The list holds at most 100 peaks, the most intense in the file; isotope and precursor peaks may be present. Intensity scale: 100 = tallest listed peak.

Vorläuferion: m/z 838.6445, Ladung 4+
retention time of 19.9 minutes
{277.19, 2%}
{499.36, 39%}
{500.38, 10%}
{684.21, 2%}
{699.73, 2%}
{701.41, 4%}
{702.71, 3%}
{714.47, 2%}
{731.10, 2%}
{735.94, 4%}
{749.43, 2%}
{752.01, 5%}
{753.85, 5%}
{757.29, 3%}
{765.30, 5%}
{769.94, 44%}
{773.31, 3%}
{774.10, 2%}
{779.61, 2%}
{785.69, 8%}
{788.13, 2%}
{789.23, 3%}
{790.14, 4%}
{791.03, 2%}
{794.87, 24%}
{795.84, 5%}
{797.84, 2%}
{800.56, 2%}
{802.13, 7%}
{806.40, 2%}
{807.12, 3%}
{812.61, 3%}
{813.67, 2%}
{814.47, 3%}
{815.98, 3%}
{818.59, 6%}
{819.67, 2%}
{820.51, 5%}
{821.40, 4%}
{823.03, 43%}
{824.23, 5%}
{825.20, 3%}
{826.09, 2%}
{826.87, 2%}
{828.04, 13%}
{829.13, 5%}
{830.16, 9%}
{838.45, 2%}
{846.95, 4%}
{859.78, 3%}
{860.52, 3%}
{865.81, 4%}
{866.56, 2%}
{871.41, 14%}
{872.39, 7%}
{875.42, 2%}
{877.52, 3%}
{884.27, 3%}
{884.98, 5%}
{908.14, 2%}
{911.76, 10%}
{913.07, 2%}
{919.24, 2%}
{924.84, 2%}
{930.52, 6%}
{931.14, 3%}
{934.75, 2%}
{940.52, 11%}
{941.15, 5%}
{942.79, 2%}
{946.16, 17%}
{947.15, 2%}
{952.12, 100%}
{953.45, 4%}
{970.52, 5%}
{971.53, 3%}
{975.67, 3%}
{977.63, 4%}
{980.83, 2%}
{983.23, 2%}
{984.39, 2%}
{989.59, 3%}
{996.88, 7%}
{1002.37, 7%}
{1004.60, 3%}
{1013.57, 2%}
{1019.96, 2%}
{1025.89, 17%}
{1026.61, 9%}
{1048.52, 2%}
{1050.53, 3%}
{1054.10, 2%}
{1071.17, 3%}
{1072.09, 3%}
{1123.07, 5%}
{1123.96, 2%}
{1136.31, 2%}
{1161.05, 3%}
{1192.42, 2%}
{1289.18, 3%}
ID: FEAGQSHAGVVQYSHNQM(+15.99)QEHVGLSDPNIR (prob. 0.99)
Modifications: oxidation on M18 | Calculated mass: 3350.5487 Da | Precursor mass error: +0.1 ppm | Share of listed intensity explained: 53% | Bond coverage: 14 of 29 | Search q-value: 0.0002 | Species: Equus caballus | Order taken from the database: F1-E2, A3-Q5, S6-H7, A8-G9, V11-Y13, N16-E20, S25-D26, P27-R30
Assignments: 499.36 (y4+), 500.38 (y4+ isotope), 701.41 (y6+), 757.29 (b7+), 794.87 (b21+++), 814.47 (y7+), 823.03 (y21+++), 828.04 (b22+++ or b8+), 871.41 (y8+), 872.39 (y8+ isotope), 877.52 (y15++), 911.76 (y24+++ or b17-H2O++), 940.52 (y25+++), 946.16 (y16++), 952.12 (b26+++), 970.52 (y9+), 971.53 (y9+ isotope), 984.39 (b10+), 989.59 (y17++), 1025.89 (y28+++), 1123.07 (b20++)

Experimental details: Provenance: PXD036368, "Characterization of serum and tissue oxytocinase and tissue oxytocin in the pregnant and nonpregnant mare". The sample was prepared from Equus caballus. The digest was prepared with trypsin. Data were collected on Orbitrap Fusion. Fragment m/z values are accurate only to about 0.5.